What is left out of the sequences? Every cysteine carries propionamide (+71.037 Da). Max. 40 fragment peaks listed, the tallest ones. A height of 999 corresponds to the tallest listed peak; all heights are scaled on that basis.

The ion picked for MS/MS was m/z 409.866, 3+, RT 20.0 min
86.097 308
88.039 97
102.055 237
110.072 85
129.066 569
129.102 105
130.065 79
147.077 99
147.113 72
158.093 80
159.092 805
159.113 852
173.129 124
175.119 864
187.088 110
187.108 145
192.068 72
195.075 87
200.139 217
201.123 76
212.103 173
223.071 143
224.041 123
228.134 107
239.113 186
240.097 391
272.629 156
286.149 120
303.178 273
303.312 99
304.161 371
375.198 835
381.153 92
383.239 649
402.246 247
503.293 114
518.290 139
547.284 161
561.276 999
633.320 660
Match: THWANDTVQR (confidence 99%)
Formula: C52H78N18O17; Calculated mass: 1226.5792 Da; Cleavages seen: 5 of 9; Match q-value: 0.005; Protein: Nucleolus and neural progenitor protein (Nepro, Q8R2U2); Observed mass: 1226.576 Da
Fragment annotation: 88.039 immonium D; 110.072 immonium H; 158.093 y1-NH3; 159.092 immonium W; 175.119 y1; 239.113 b2; 286.149 y2-NH3; 303.178 y2; 402.246 y3; 503.293 y4

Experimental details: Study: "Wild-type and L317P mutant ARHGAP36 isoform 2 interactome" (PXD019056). The sample material stems from Mus musculus. Digestion protease: trypsin.